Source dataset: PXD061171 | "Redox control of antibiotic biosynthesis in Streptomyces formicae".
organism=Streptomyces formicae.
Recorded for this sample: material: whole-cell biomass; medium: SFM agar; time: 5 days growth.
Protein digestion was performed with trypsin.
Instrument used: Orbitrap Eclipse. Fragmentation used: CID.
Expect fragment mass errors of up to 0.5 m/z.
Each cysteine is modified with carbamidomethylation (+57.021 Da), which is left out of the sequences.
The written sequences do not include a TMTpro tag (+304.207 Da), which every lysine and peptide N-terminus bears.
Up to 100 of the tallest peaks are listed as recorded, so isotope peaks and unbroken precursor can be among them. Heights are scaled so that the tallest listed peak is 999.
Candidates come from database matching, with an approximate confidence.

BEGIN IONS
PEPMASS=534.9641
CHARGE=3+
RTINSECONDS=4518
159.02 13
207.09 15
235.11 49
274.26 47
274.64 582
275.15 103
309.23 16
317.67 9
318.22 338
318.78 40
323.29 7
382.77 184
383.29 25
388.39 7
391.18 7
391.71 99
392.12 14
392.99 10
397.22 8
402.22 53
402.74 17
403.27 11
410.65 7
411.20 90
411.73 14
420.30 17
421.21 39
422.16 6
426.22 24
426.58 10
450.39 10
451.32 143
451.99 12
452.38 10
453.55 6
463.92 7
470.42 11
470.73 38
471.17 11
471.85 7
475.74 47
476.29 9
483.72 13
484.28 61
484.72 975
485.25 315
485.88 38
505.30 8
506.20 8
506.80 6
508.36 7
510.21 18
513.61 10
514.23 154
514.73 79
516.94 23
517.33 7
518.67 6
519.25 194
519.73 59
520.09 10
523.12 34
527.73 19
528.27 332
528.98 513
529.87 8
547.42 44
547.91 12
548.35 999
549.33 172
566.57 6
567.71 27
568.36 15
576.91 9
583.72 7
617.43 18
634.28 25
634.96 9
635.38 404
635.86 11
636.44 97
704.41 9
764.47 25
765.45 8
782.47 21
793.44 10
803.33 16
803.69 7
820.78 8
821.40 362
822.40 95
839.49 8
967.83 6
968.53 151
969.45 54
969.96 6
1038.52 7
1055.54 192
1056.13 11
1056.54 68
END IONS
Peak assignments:
  451.32 y1
  548.35 y2
  635.38 y3
  782.47 y4
  391.71 y4 2+
  318.22 b4 2+
  821.40 b5
  411.20 b5 2+
  764.47 y4-H2O
  382.77 y4-H2O 2+
  402.22 b5-H2O 2+
  567.71 b8-H2O 2+
  274.64 y2 2+ or b3 2+
  484.72 b6 2+ or y5 2+
  519.25 b7-H2O 2+ or y6-H2O 2+
  528.27 y6 2+ or b7 2+
  968.53 y5 or b6
  1055.54 y6 or b7
  549.33 y2 isotope
  765.45 y4-H2O isotope
  822.40 b5 isotope
First choice: DAGSWFSPK (confidence 0.99)
Elemental formula: C62[13C]14H113N13[15N]4O20
Error: +0.4 ppm
Matched intensity: 68%
Bonds covered: 5 of 8
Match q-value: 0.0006
Protein: Glycerophosphoryl diester phosphodiesterase (KY5_1899, A0A291Q610)
Position in protein: 123-131
Protein's organism: Streptomyces formicae
Precursor neutral mass: 1601.870 Da
Specificity: one end was not made by the enzyme
Order not fixed by the main ion series: D1-S4